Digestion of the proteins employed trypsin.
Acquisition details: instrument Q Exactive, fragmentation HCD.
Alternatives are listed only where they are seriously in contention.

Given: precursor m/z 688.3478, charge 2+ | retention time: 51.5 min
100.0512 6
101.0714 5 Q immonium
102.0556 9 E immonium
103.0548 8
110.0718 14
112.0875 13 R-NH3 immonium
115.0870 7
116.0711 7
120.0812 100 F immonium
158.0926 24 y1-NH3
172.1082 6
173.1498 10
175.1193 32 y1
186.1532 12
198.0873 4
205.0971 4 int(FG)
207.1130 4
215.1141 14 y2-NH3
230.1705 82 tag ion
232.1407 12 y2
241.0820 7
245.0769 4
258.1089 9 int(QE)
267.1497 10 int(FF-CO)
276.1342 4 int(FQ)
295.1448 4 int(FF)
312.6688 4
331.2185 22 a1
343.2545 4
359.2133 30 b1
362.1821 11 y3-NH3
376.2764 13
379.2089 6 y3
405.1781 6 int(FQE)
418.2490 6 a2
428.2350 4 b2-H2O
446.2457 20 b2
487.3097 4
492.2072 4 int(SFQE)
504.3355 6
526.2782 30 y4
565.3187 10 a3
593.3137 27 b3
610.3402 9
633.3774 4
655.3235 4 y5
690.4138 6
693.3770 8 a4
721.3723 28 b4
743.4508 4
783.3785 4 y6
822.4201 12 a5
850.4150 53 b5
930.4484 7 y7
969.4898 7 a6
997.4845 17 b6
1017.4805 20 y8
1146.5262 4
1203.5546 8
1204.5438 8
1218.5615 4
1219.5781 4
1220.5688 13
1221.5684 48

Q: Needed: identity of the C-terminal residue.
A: Arginine, R.

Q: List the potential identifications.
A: [TMT6plex]-ESFQEFFGR
ID confidence: very strong

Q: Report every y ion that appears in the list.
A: y1, y2, y3, y4, y5, y6, y7 and y8.

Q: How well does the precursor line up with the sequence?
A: Referenced to the computed m/z of 688.3458, the error is +2.9 ppm.

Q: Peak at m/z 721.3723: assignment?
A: The peak at m/z 721.3723 is b4: the first 4 residues (ESFQ), charge 1+.